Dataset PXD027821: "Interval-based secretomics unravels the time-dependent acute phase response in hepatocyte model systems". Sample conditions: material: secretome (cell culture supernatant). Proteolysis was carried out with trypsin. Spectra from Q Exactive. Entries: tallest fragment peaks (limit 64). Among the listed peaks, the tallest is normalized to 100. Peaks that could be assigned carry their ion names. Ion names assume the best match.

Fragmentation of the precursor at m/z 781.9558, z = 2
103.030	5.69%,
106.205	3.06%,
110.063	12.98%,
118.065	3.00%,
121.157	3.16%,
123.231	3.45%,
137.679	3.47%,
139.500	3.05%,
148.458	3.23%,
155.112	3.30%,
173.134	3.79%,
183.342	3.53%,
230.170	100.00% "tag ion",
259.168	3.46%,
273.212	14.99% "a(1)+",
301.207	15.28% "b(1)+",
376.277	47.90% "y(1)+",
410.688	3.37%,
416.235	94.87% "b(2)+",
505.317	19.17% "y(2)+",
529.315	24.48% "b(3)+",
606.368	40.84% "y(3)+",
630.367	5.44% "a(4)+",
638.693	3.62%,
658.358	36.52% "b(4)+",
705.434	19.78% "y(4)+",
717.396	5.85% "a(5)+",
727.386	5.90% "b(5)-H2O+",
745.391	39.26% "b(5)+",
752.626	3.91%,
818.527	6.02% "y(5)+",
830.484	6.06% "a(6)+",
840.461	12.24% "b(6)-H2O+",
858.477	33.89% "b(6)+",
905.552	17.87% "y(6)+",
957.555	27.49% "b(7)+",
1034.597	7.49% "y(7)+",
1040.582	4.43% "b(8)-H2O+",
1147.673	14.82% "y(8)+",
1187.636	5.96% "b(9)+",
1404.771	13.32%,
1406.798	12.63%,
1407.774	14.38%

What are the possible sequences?
[+229.1629]-ADIESLVTEK[+229.1629] [almost certain]